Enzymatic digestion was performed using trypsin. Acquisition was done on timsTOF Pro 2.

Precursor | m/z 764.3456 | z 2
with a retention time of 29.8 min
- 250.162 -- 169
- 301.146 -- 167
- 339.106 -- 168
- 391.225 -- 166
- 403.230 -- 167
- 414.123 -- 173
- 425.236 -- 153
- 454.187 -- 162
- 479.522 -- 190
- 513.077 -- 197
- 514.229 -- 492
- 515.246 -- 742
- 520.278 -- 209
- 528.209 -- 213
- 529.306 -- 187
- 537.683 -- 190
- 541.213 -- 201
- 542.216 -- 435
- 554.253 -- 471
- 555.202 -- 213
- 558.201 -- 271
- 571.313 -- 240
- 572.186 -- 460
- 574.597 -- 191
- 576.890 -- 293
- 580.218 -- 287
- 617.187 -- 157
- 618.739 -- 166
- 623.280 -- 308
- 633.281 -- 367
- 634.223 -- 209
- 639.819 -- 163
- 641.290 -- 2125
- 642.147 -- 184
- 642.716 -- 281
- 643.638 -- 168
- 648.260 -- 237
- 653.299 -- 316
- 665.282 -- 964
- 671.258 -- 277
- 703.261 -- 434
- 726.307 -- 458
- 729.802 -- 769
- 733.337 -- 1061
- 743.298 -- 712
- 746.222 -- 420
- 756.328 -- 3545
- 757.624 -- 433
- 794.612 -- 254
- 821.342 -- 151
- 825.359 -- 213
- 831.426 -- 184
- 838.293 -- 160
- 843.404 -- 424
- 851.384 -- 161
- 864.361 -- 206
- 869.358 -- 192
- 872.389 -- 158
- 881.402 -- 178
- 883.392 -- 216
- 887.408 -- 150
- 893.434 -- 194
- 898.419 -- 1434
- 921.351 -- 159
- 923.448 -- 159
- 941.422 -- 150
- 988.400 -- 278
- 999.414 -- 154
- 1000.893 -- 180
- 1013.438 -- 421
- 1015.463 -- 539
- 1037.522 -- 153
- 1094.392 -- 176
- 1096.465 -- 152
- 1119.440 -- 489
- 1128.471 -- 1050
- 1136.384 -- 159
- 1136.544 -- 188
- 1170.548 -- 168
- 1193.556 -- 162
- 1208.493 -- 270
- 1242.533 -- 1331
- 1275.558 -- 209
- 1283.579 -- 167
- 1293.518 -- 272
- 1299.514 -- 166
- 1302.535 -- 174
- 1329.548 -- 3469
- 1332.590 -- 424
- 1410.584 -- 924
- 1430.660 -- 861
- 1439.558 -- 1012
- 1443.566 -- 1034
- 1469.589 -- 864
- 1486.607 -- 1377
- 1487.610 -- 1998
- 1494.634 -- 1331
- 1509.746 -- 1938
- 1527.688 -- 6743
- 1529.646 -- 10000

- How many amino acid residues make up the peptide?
  The peptide is 14 residues long.

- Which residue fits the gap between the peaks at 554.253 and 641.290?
  The step is 87.037; serine (S) has residue mass 87.032 and matches it.

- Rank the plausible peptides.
  VVSNDDGSISYESR
Posterior probability: 99%

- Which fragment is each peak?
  {"b5+": 515.246, "y4+": 554.253, "y5-H2O+": 623.280, "y5+": 641.290, "y12++": 665.282, "b8-H2O+": 756.328, "y8-NH3+": 881.402, "b9+": 887.408, "y8+": 898.419, "y9+": 1013.438, "y10+": 1128.471, "y11+": 1242.533, "y12+": 1329.548, "prec+": 1527.688}

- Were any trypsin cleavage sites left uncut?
  Missed cleavages: none.

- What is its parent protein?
  Protein strawberry notch homolog 1 (SBNO1, A3KN83), residues 897 to 910.